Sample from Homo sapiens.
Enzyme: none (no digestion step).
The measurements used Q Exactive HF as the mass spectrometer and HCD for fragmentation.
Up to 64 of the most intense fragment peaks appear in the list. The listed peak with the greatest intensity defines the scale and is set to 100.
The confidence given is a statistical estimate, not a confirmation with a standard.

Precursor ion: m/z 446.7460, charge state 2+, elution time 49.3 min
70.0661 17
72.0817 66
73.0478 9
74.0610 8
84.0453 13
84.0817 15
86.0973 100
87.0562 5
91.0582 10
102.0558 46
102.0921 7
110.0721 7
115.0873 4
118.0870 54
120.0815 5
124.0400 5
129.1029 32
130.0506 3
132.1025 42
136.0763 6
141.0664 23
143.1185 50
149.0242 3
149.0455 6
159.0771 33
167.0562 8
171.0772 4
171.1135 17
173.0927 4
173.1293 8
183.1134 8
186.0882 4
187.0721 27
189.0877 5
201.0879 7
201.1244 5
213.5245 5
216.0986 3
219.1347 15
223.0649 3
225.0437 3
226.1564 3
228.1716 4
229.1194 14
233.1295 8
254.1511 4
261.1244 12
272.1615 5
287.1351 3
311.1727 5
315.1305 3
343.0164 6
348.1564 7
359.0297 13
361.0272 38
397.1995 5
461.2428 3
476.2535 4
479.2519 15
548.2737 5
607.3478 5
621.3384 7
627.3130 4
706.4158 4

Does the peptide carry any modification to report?
No, nothing to report.

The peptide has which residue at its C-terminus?
L/I (leucine or isoleucine).

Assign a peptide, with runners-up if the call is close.
* GEVKPYSI | 0.99

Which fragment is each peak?
imm. P	70.0661
imm. V	72.0817
imm. E-H2O	84.0453
imm. K-NH3	84.0817
imm. L/I	86.0973
imm. E	102.0558
y1	132.1025
imm. Y	136.0763
a2	159.0771
b2	187.0721
y2-H2O	201.1244
y2	219.1347
int PYS	348.1564
y4-H2O	461.2428
int KPYS	476.2535
y4	479.2519
y5	607.3478
y6	706.4158

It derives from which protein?
COMM domain-containing protein 8 (COMMD8, Q9NX08), residues 151 to 158.

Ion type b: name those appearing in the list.
b2.

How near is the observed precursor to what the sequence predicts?
The calculated m/z comes out at 446.7424, for an error of +8.1 ppm.